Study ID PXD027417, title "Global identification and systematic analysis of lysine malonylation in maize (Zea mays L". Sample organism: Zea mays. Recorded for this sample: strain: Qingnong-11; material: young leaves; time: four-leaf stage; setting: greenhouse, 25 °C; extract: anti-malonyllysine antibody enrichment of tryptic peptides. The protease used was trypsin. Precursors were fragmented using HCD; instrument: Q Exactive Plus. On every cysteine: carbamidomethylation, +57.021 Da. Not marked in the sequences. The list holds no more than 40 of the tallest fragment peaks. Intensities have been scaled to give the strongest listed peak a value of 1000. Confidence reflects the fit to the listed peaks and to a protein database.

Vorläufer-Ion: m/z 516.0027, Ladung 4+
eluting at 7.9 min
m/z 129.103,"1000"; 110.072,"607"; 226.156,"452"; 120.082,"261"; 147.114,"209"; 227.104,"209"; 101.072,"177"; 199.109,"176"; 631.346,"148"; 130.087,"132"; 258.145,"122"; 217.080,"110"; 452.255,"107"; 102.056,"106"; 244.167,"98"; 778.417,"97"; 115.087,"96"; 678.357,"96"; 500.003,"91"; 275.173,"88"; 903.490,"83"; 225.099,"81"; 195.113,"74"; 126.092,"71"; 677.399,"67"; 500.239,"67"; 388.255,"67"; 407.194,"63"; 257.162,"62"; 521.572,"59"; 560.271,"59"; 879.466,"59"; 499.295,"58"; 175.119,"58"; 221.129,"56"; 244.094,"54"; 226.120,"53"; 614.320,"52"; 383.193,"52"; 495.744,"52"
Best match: HSGRPGGM(ox)KEETFDQLQK (prob. 0.85)
Modifications: oxidation on M8; Chemical formula: C86H137N27O30S; Calculated monoisotopic mass: 2059.9745 Da; Error: +3.5 ppm; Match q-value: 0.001; Precursor neutral mass: 2059.982 Da; Order not shown by the fragments: H1-S2, G3-E11, D14-Q15
Fragment ions: y1-H2O 129.103; immonium H 110.072; immonium F 120.082; y1 147.114; immonium Q 101.072; y5 631.346; y1-NH3 130.087; y2-NH3 258.145; immonium E 102.056; y6 778.417; p-CH4SO^4+ 500.003; y2 275.173; b2 225.099; y3 388.255; y2-H2O 257.162; y9-H2O^2+ 560.271; y7 879.466; y4-NH3 499.295; y5-NH3 614.320; y8-H2O^2+ 495.744